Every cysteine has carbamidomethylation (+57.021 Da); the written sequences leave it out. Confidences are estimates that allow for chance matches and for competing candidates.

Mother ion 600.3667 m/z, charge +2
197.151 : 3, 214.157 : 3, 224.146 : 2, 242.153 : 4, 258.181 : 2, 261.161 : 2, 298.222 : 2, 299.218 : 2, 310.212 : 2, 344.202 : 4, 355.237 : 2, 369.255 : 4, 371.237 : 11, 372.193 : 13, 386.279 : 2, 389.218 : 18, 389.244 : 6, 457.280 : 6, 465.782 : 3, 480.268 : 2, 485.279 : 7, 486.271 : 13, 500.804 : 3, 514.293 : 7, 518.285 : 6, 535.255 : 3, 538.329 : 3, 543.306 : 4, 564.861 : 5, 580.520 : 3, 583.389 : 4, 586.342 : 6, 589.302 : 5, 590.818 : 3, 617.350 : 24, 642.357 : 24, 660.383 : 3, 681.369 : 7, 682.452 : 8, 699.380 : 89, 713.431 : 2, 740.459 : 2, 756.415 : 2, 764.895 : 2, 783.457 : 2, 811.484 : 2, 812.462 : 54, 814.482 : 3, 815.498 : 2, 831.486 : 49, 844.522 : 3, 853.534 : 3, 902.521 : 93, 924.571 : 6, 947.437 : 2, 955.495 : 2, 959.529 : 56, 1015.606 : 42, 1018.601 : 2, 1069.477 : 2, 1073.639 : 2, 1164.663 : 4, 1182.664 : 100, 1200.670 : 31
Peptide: ALLAK(hib)VELEK (prob. 90%)
PTMs: hydroxyisobutyrylation on K5 | Molecular formula: C55H98N12O17 | Precursor error: +1.3 ppm | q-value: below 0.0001 | Protein's organism: Mus musculus | Measured neutral mass: 1198.719 Da
Marked peaks: b4 = 369.255, y3 = 389.244, y4 = 518.285, b5 = 583.389, y5 = 617.350, b6 = 682.452, b7 = 811.484, y6 = 831.486, y7 = 902.521, b8 = 924.571, y8 = 1015.606

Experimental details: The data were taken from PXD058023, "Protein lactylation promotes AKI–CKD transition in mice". The sample comes from Mus musculus. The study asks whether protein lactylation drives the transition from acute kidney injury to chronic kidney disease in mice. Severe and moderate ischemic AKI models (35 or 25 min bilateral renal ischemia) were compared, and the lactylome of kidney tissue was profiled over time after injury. Experimental condition: material: kidney. Protein digestion was performed with trypsin. Measured on timsTOF Pro. Charge deconvolution was applied to those fragments whose charge was readable.